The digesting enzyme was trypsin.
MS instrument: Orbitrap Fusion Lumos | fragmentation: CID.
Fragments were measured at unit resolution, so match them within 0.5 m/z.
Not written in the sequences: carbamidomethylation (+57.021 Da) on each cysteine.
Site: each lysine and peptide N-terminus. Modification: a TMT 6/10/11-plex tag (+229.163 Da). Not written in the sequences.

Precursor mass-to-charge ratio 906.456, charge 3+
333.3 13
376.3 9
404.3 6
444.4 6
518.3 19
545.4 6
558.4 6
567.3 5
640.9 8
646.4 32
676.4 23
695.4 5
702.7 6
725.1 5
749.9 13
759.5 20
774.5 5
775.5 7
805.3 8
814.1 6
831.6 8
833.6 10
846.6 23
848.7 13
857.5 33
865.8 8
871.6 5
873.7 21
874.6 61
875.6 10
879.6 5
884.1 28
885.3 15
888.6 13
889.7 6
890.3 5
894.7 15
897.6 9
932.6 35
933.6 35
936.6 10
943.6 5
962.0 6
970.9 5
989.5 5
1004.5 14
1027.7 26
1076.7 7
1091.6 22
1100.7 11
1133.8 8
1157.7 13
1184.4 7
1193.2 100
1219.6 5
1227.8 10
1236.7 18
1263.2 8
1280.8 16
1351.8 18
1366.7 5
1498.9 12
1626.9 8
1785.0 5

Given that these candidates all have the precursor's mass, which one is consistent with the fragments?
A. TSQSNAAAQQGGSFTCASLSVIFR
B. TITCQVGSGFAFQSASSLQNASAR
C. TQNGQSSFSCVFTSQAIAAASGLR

Final answer: B, TITCQVGSGFAFQSASSLQNASAR.

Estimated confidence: very strong, 99%
Assigned peaks: {"1193.2": "b21²⁺", "932.6": "b6", "933.6": "y9", "857.5": "b14²⁺", "646.4": "y6", "884.1": "b15-H2O²⁺", "1027.7": "b18-H2O²⁺", "846.6": "y8", "676.4": "b11²⁺", "1091.6": "y11", "759.5": "y7", "518.3": "y5", "1236.7": "b22²⁺", "1351.8": "b11", "1280.8": "b10", "1004.5": "y10", "1157.7": "b20²⁺", "848.7": "b14-H2O²⁺", "749.9": "b12²⁺", "333.3": "y3", "1498.9": "b12", "1100.7": "b19²⁺", "1227.8": "b22-H2O²⁺", "833.6": "b5", "936.6": "b16²⁺", "640.9": "b10²⁺", "1133.8": "b9", "1626.9": "b13", "1263.2": "b23-H2O²⁺", "1184.4": "b21-H2O²⁺", "1076.7": "b8", "404.3": "y4", "444.4": "b2", "545.4": "b3", "814.1": "b13²⁺", "567.3": "b9²⁺", "1366.7": "y13", "1219.6": "y12", "989.5": "b7", "1785.0": "b15"}